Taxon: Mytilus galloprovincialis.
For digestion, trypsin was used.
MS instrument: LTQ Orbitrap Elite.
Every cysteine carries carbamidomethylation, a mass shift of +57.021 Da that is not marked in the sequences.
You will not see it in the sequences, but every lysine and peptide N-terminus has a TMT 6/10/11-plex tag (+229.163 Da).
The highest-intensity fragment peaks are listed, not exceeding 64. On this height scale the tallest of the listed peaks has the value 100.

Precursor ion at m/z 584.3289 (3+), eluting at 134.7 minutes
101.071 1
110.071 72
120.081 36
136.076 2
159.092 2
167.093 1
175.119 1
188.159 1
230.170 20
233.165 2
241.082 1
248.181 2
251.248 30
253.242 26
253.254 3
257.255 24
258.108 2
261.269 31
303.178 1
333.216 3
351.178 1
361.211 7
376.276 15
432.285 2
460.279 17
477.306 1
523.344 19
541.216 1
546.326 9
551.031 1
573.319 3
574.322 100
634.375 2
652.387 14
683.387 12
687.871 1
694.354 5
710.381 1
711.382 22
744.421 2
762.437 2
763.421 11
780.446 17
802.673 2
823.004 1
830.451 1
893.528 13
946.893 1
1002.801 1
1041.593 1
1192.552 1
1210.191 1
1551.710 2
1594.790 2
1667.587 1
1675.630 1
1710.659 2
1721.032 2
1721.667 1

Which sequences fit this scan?
  MVNHFIQEFK - 99%

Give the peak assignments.
376.276 y1 +K
523.344 y2 +F
652.387 y3 +E
780.446 y4 +Q
893.528 y5 +I
361.211 b1 +M
460.279 b2 +V
574.322 b3 +N
711.382 b4 +H
634.375 y3-H2O
762.437 y4-H2O
763.421 y4-NH3
694.354 b4-NH3
333.216 a1
432.285 a2
546.326 a3
683.387 a4
258.108 int QE
351.178 int VNH
101.071 imm(Q)
110.071 imm(H)
120.081 imm(F)
230.170 tag ion

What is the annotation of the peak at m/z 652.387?
m/z 652.387 is y3: the last 3 residues (EFK), charge 1+.

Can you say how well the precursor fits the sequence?
theoretical_mz=584.3287; error=+0.4 ppm.